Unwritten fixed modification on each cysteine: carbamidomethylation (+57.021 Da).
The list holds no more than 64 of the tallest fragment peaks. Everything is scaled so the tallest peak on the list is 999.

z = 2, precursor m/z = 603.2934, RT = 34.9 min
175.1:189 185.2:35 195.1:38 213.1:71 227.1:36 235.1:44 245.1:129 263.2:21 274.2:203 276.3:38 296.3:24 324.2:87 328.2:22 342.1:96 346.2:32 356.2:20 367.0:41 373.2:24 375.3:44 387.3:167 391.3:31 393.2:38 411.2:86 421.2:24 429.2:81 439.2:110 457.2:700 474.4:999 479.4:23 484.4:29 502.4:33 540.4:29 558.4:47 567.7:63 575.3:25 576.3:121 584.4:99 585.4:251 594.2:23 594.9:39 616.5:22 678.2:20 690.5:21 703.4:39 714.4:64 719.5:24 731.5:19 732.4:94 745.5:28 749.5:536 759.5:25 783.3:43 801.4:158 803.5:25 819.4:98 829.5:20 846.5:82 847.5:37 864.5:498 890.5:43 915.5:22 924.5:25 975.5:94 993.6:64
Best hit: [Gln->pyro-Glu]-QTEDFQSLVR, confident, 99%
PTMs: cyclisation to pyroglutamate on the N-terminus; Calculated mass: 1204.5724 Da; Precursor mass error: -0.1 ppm; Matched intensity: 78%; Backbone bonds with an ion: 7 of 9; Neutral mass: 1204.572 Da
Peaks accounted for: y1 (175.1), y2 (274.2), y3 (387.3), y4 (474.4), y6 (749.5), y6++ (375.3), y7 (864.5), y8 (993.6), b2 (213.1), b3 (342.1), b4 (457.2), b6 (732.4), b7 (819.4), y5-H2O (584.4), y5-NH3 (585.4), y6-H2O (731.5), y7-H2O (846.5), y8-H2O (975.5), b2-H2O (195.1), b3-H2O (324.2), b4-H2O (439.2), b7-H2O (801.4), a2 (185.2), a4 (429.2), a5 (576.3)

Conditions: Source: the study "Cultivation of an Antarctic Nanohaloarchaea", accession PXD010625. Cell pellet bead-beaten in RIPA buffer; proteins separated on 3-8% Tris-acetate gel, silver-stained, sliced by size range, reduced, alkylated, trypsin-digested in gel; nanoLC-MS/MS on Orbitrap Fusion Lumos. Sample details: run type: fraction series; organism: Candidatus Nanohaloarchaeum antarcticus with Halorubrum lacusprofundi (enrichment co-culture); material: cells (whole cell protein extract); extract: SDS-PAGE gel slice, in-gel trypsin digest; fraction: gel slice 52-95 kDa. The peptides result from digestion with trypsin. Acquired on Orbitrap Fusion Lumos. Expect fragment mass errors of up to 0.5 m/z.